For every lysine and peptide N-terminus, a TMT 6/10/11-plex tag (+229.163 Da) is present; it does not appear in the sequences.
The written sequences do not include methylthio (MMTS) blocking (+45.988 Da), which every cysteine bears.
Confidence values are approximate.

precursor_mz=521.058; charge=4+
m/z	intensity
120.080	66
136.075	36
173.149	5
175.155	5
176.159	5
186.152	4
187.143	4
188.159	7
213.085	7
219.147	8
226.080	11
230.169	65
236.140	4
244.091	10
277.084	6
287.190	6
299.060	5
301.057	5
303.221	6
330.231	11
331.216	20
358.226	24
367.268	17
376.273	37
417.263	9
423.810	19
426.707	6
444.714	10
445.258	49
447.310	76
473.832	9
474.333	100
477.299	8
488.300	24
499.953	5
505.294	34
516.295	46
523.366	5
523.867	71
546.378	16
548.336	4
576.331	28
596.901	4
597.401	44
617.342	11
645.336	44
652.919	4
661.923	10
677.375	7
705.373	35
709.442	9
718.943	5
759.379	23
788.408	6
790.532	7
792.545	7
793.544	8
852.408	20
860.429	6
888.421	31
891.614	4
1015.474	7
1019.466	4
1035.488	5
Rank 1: TNAENEFVTIKK
Certainty: 0.99
Other candidates: none in contention
PTMs: only the fixed ones
Chemical formula: C85[13C]12H160N19[15N]3O27
Monoisotopic mass: 2080.2137 Da
Order taken from the database: none
Labelled peaks: 120.080 F immonium | 226.080 EN-H2O internal | 230.169 whole tag | 244.091 EN internal | 303.221 a1 | 331.216 b1 | 367.268 y2²⁺ | 376.273 y1 | 417.263 a2 | 423.810 y3²⁺ | 445.258 b2 | 474.333 y4²⁺ | 488.300 a3 | 516.295 b3 | 523.867 y5²⁺ | 597.401 y6²⁺ | 617.342 a4 | 645.336 b4 | 652.919 y7-H2O²⁺ | 661.923 y7²⁺ | 718.943 y8²⁺ | 759.379 b5 | 860.429 a6 | 888.421 b6 | 1035.488 b7
Apparently also in the isolation window: QFAEM[Oxidation]YVAK, charge 3, m/z 520.95; its peaks: 447.310 y2 | 505.294 b2 | 546.378 y3 | 576.331 b3 | 705.373 b4 | 709.442 y4 | 852.408 b5 | 1015.474 b6

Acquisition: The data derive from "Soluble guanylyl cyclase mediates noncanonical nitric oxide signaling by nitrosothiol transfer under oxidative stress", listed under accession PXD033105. Species in the dataset: Mus musculus and Rattus norvegicus. Proteins digested with trypsin, TMT 10-plex labelled, pooled, high-pH RP fractionated; biotinylated (formerly S-nitrosated) peptides enriched by avidin affinity; nano-LC C18 on Orbitrap, data-dependent CID MS/MS. The protein sample was treated with trypsin for digestion. Source instrument: Q Exactive HF.